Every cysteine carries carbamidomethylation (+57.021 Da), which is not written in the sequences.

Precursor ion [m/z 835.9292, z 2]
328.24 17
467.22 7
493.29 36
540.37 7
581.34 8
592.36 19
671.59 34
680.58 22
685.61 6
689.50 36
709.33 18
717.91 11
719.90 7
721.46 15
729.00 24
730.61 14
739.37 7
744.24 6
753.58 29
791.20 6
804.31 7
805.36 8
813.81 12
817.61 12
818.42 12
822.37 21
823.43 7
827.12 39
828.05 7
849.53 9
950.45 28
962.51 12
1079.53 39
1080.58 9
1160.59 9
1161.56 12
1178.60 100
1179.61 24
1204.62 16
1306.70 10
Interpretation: TLDHNQLQEVKAGAF (0.99)
Explained intensity: 83%
Bonds covered: 13 of 14
From protein: Insulin-like growth factor-binding protein complex acid labile subunit (IGFALS, P35858)
Residues: 344-358
Organism: Homo sapiens
Measured neutral mass: 1669.844 Da
Residues whose order the peaks leave open: T1-L2
Marked peaks:
1178.60	b(10)
827.12	prec-H2O(2+)
1079.53	b(9)
493.29	y(5)
689.50	b(12)(2+)
671.59	y(12)(2+)
753.58	b(14)(2+)
950.45	b(8)
1179.61	b(10)+i
729.00	y(13)(2+)
822.37	b(7)
592.36	y(6)
709.33	b(6)
1204.62	y(11)
721.46	y(7)
962.51	y(9)
1161.56	b(10)-NH3
717.91	b(13)(2+)
1306.70	b(11)
849.53	y(8)
1080.58	b(9)+i
1160.59	b(10)-H2O
581.34	b(5)
805.36	b(7)-NH3
823.43	b(7)+i
467.22	b(4)
804.31	b(7)-H2O
540.37	b(9)(2+)
719.90	y(13)-H2O(2+)

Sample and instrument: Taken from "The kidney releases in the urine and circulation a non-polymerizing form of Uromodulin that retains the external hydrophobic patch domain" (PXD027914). Sample: Homo sapiens. Immunoprecipitation with anti-THP+EHP antibody; urea denaturation, TCEP reduction, chloroacetamide alkylation, PNGase F deglycosylation, trypsin/LysC or chymotrypsin digestion, C18 cleanup; Orbitrap Fusion Lumos (CID or EThcD) or Exploris 480 with FAIMS. The sample: method: Orbitrap Fusion Lumos, chymotrypsin digest, CID. Proteins were subjected to digestion with chymotrypsin. These are CID spectra. Low-resolution MS/MS; allow 0.5 m/z on fragment masses.